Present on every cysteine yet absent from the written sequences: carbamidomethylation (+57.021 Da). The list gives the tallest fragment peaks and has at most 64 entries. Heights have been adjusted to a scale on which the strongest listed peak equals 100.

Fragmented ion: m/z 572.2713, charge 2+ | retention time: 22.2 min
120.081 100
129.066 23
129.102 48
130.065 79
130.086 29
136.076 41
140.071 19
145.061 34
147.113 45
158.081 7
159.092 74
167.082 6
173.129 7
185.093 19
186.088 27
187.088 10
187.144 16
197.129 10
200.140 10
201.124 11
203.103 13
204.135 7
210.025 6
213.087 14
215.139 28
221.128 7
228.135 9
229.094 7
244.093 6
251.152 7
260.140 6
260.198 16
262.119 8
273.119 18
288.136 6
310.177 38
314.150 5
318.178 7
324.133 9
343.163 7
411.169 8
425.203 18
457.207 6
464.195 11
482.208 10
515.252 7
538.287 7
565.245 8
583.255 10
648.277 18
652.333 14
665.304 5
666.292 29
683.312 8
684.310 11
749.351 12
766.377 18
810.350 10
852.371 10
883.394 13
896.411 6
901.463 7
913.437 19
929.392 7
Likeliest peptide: ETFNNLDYK
Certainty: confident, 99%
Formula: C51H74N12O18 | Theoretical neutral mass: 1142.5244 Da | Precursor mass error: +3.2 ppm
Interpreted peaks: 120.081 (imm F), 129.102 (y1-H2O), 147.113 (y1), 136.076 (imm Y), 310.177 (y2), 130.086 (y1-NH3), 913.437 (y7), 766.377 (y6), 425.203 (y3), 213.087 (b2-H2O), 652.333 (y5), 203.103 (a2), 749.351 (y6-NH3), 538.287 (y4), 343.163 (NLD internal), 896.411 (y7-NH3), 457.207 (NNLD internal)

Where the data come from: Biotin labelling (50 µM); streptavidin bead enrichment; SP3 tryptic digestion; nanoLC on HSS-T3 C18 with a 40-min gradient; Orbitrap Exploris 480 positive-mode DDA Top10; label-free quantification in MaxQuant; three technical replicates. Recorded for this sample: organism: Plasmodium falciparum; strain: NF54; extract: streptavidin pull-down of biotinylated proteins; method: nanoLC-MS/MS Orbitrap Exploris 480 DDA positive mode. enzyme=trypsin. Acquired with HCD fragmentation.